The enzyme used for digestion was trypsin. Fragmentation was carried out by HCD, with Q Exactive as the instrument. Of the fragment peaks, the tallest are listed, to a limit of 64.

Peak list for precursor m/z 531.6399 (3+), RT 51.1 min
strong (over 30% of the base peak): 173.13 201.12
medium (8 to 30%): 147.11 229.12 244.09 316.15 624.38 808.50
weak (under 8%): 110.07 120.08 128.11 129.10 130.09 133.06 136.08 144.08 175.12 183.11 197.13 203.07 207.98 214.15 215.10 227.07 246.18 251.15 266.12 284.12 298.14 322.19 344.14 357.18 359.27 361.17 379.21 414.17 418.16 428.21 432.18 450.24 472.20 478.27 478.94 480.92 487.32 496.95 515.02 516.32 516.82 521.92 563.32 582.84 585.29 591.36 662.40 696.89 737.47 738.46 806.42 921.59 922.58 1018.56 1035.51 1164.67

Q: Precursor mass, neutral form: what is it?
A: Evaluating 3 × (m/z − 1.00728) gives 1591.898 Da.

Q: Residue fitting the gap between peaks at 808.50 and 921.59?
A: Observed difference: 113.09. Matching residue: leucine or isoleucine (L/I). Residue mass: 113.08.

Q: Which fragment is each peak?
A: 147.11 y1+; 246.18 y2+; 359.27 y3+; 487.32 y4+; 624.38 y5+; 808.50 y7+; 921.59 y8+; 1164.67 y10+; 582.84 y10++; 696.89 y12++; 201.12 b2+; 316.15 b3+; 129.10 y1-H2O+; 130.09 y1-NH3+; 516.82 y9-NH3++; 183.11 b2-H2O+; 298.14 b3-H2O+; 173.13 a2+; 229.12 internal-LD; 244.09 internal-DQ; 251.15 internal-LH; 266.12 internal-HQ; 322.19 internal-ALH; 344.14 internal-DID; 357.18 internal-IDQ; 379.21 internal-LHQ; 450.24 internal-ALHQ; 472.20 internal-DIDQ; 478.27 internal-HQLV; 110.07 imm. H

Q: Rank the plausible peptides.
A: SLDIDQIALHQLVK (confidence 0.99)

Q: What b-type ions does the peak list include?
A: b2 and b3.